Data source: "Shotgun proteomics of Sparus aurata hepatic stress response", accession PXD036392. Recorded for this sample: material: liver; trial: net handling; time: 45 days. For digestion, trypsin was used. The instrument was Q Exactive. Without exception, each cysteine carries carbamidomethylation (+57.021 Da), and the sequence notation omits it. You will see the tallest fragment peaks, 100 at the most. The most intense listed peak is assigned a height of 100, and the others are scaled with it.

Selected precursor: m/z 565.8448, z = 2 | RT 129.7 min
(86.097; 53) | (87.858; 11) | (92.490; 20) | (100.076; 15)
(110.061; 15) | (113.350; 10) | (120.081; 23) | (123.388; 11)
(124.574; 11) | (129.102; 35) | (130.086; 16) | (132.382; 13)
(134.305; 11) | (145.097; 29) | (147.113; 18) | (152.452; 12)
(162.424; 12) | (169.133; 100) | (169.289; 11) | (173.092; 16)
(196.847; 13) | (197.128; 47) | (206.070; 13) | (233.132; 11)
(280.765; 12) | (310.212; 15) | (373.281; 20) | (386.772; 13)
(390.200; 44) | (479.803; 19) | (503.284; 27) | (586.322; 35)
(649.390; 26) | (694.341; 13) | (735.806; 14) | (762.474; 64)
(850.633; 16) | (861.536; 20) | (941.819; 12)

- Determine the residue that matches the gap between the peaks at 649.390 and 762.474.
  gap=113.084; residue=leucine or isoleucine (L/I); residue mass=113.084

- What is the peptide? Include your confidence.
  * ATPVLFEILK: 99%

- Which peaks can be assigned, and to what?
  762.47 y6
86.10 L/I immonium
390.20 int. LFE
129.10 y1-18
586.32 int. PVLFE
145.10 a2
503.28 int. LFEI
649.39 y5
120.08 F immonium
373.28 y3
861.54 y7
479.80 y8(2+)
147.11 y1
173.09 b2
130.09 y1-17
310.21 int. PVL

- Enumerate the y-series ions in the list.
  y1, y3, y5, y6, y7 and y8.